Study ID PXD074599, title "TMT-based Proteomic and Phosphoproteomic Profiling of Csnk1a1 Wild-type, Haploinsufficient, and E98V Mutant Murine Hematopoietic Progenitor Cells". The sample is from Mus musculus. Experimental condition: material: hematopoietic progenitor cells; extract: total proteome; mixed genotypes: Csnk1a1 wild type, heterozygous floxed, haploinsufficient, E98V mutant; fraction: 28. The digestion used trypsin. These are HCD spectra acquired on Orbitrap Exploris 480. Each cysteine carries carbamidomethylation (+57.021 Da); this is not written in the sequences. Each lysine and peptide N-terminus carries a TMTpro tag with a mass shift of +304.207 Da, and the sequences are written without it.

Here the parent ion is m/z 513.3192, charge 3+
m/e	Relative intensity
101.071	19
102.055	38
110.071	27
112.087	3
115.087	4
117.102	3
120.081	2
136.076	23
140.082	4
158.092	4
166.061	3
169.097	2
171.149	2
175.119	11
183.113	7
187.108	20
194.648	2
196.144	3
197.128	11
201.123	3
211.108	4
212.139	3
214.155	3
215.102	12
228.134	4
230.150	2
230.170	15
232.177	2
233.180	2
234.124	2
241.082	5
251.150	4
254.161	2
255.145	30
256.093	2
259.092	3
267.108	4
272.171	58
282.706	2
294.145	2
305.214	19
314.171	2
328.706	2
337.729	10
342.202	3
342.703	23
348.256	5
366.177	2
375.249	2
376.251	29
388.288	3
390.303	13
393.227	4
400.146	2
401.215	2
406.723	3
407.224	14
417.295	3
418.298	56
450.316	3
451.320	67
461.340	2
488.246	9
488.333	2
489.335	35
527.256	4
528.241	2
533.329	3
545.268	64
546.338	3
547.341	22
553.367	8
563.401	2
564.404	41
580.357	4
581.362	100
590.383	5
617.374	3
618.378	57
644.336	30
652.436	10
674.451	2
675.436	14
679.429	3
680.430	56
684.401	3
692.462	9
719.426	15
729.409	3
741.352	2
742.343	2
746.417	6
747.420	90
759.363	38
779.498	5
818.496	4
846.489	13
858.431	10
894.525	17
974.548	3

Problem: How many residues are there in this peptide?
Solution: 8 residues.

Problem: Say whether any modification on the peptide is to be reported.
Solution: No modifications to list.

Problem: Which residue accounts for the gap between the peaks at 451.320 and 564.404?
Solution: The spacing comes out at 113.084. That corresponds to leucine or isoleucine (L/I), residue mass 113.084.

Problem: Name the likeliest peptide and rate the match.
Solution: ALEEVQLK (99%)

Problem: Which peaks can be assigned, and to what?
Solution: imm. Q at 101.071; imm. E at 102.055; y2++ at 282.706; tag ion at 305.214; a1 at 348.256; b1 at 376.251; y1 at 451.320; a2 at 461.340; b2 at 489.335; y2 at 564.404; a3 at 590.383; b3 at 618.378; y3-H2O at 674.451; y3-NH3 at 675.436; y3 at 692.462; a4 at 719.426; b4-H2O at 729.409; b4 at 747.420; a5 at 818.496; b5 at 846.489; b6 at 974.548

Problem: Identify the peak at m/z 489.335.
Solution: For m/z 489.335, the assignment is b2: the first 2 residues (AL), charge 1+.